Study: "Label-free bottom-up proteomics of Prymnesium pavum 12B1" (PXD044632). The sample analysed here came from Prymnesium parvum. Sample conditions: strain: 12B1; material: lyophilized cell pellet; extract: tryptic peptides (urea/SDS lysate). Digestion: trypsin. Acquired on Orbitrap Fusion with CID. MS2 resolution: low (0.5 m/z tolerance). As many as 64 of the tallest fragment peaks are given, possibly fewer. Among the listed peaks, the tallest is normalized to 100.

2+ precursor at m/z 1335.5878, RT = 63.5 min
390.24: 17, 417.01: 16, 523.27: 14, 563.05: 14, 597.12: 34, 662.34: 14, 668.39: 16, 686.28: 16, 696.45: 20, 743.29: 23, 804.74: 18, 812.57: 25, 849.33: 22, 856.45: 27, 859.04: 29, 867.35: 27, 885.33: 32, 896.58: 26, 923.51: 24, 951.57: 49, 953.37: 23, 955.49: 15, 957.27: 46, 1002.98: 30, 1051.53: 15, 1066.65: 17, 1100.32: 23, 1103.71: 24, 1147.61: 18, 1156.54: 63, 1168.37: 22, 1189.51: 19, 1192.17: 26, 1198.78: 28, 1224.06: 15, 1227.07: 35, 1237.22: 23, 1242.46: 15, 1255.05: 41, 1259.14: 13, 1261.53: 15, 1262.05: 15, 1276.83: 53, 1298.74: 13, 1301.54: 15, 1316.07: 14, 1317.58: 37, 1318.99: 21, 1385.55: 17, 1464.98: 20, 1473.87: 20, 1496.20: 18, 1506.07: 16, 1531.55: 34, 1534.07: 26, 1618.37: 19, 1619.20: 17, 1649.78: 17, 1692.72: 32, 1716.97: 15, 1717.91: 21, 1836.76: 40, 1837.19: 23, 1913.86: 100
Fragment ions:
1531.55  y13
1717.91  y15 +VS
1913.86  y17 +PV
957.27  y17++
1156.54  y21++
1192.17  y22++ +A
953.37  b10
1242.46  y10-NH3
Rank 1: SEAAPEATPVVSSQGNAQM[Oxidation]C[Carbamidomethyl]TFESR
P(correct): 0.90
Modified residues: oxidation on M19 and carbamidomethylation on C20; Molecular formula: C108H172N32O43S2; Precursor mass error: -3.3 ppm; Backbone bonds with an ion: 5 of 24; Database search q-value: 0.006; Protein: CHCH domain-containing protein (AB1Y20_008365, A0AB34IUC2); Residues: 81-105; Neutral mass: 2669.161 Da; Order taken from the database: S1-A3, P5-T8, P9-V10, V11-S12, S13-R25